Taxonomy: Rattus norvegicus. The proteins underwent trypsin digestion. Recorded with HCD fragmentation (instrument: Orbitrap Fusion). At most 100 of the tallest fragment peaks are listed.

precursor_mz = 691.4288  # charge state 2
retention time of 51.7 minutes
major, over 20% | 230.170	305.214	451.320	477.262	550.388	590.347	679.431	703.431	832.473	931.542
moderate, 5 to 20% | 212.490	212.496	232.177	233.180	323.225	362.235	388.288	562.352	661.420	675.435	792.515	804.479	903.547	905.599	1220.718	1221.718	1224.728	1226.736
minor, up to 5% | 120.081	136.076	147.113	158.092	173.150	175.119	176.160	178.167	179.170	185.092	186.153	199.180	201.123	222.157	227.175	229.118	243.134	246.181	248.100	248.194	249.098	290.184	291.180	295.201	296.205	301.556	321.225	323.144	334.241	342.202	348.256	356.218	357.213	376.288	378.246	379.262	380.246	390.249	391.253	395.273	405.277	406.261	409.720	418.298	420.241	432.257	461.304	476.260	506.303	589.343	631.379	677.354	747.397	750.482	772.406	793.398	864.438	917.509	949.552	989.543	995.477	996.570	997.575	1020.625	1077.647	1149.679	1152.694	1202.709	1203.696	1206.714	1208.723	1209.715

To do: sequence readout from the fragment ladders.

In neutral form, the 2+ precursor at m/z 691.4288 has a mass of 1380.843 Da.

Starting from water plus a proton (19.018), the y series reads from the C-terminus:
y1 451.320: +432.302 = K(+304.21)
y2 550.388: +99.068 = V
y3 679.431: +129.043 = E
y4 792.515: +113.084 = L/I
y5 905.599: +113.084 = L/I
y6 1020.625: +115.026 = D
Between the last y ion and the whole peptide (MH+): 361.23 = G with the terminal +304.21

b series, read from the N-terminus, starting from a proton (1.007):
b1 362.235: +361.228 = G with the terminal +304.21
b2 477.262: +115.027 = D
b3 590.347: +113.085 = L/I
b4 703.431: +113.084 = L/I
b5 832.473: +129.042 = E
b6 931.542: +99.069 = V
Spacing between the final b ion and MH+ minus water: 432.30 = K(+304.21)

It matches (tmtpro)-GDLLEVK(tmtpro), which is 1380.847 Da by calculation. The steps do not tell L from I, so the letters chosen there are not shown by the ladders.

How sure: 98%
Identified fragments: 451.320 [y1]; 550.388 [y2]; 679.431 [y3]; 792.515 [y4]; 905.599 [y5]; 1020.625 [y6]; 362.235 [b1]; 477.262 [b2]; 590.347 [b3]; 703.431 [b4]; 832.473 [b5]; 931.542 [b6]; 661.420 [y3-18]; 334.241 [a1]; 562.352 [a3]; 675.435 [a4]; 804.479 [a5]; 903.547 [a6]; 199.180 [internal-LL-28]; 201.123 [internal-DL-28]; 227.175 [internal-LL]; 229.118 [internal-DL]; 243.134 [internal-LE]; 342.202 [internal-DLL]; 356.218 [internal-LLE]; 305.214 [cleaved tag]